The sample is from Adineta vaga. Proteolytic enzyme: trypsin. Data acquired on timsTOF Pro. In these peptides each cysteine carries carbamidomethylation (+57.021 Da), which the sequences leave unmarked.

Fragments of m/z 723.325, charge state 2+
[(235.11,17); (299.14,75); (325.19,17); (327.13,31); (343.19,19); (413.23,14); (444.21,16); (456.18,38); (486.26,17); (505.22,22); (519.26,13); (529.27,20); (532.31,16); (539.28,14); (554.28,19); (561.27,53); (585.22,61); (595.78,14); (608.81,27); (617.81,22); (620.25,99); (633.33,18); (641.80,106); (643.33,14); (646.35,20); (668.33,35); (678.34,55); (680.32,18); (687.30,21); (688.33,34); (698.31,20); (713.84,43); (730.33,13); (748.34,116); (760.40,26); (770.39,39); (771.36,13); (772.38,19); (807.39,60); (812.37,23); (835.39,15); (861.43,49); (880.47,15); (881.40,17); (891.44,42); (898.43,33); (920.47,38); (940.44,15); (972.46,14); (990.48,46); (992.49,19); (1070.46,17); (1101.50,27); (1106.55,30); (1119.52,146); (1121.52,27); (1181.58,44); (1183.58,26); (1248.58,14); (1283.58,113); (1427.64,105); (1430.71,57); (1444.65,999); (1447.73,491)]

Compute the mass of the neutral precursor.
Computed: 1444.635 Da. Method: (m/z − 1.00728) × 2.

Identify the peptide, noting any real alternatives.
YYEEIKDENDK (99%)

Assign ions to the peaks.
y9 (1119.52), y6 (748.34), y10 2+ (641.80), y5 (620.25), a2 (299.14), b4 (585.22), y7 (861.43), y8 (990.48), b3 (456.18), b2 (327.13), y9-H2O (1101.50), y4 (505.22), b5 (698.31), b8 (1070.46), y8-H2O (972.46), y6-H2O (730.33)

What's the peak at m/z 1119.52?
The peak at m/z 1119.52 is assigned to y9, which represents the last 9 residues (EEIKDENDK), charge 1+.

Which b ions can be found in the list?
b2, b3, b4, b5 and b8.

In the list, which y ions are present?
y4, y5, y6, y7, y8, y9 and y10.